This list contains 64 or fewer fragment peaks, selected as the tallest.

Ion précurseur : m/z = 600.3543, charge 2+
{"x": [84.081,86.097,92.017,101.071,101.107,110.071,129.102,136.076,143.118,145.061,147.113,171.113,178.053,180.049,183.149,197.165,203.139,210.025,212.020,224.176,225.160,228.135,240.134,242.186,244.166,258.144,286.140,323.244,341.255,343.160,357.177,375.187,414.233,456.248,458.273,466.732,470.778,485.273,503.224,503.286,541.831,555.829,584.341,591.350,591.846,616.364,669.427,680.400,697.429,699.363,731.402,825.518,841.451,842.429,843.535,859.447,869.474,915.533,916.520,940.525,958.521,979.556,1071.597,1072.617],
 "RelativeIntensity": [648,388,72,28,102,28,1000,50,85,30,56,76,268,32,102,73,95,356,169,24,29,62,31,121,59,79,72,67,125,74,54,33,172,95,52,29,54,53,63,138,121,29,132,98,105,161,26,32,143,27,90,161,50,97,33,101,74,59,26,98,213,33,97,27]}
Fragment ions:
Imm-K-NH3	84.081
Imm-L/I	86.097
Imm-Q	101.071
a1	101.107
y2	203.139
b2-H2O	224.176
b2-NH3	225.160
b2	242.186
N(deam)GL internal	286.140
b3-H2O	323.244
b3	341.255
VQD internal	343.160
y4-H2O	357.177
y4	375.187
IKN(deam)G internal	414.233
LVQD internal	456.248
b8(2+)	470.778
QDIK internal	485.273
y5	503.286
b10(2+)	555.829
b5	584.341
precursor-H2O(2+)	591.350
precursor-NH3(2+)	591.846
y6	616.364
a6	669.427
b6-NH3	680.400
b6	697.429
y7	731.402
b7	825.518
y8-H2O	841.451
y8-NH3	842.429
y8	859.447
y9	958.521
b9-H2O	979.556
y10	1071.597
Plausible peptides:
1) KLVQDIKN(deam)GLA	near certain
Modifications: deamidation on N8 | Elemental formula: C53H94N14O17 | Error: +1.6 ppm | Intensity explained: 55% | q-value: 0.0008 | Observed mass: 1198.694 Da | Order taken from the database: none

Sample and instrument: The analysed material came from Arabidopsis thaliana. Recorded for this sample: strain: Col-0; material: flower buds. The proteins underwent trypsin digestion. Analysis was carried out on Q Exactive.